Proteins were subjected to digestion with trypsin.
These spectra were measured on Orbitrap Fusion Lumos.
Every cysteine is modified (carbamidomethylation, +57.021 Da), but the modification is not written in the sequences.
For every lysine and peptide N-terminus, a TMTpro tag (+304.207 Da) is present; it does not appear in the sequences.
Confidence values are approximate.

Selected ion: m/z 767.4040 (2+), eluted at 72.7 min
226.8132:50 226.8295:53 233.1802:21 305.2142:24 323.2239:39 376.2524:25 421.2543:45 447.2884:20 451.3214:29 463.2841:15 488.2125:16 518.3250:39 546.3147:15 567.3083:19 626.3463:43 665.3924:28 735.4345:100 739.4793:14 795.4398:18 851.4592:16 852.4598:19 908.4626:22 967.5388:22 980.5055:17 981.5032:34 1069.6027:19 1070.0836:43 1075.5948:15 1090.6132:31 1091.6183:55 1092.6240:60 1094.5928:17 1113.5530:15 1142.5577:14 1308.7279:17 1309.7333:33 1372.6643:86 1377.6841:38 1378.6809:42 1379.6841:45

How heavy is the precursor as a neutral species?
Mass (neutral) 1532.793 Da, computed as (m/z − 1.00728) × 2.

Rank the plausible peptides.
SAYPQFDFVR
Est. probability: 99%

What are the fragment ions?
whole tag	305.2142
y3	421.2543
b2	463.2841
b3	626.3463
b5	851.4592
y7	908.4626
b6-H2O	980.5055
b6-NH3	981.5032
b7	1113.5530
y9	1142.5577

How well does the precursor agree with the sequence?
The computed m/z is 767.4047; the error is therefore -0.9 ppm.

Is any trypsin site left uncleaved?
Zero.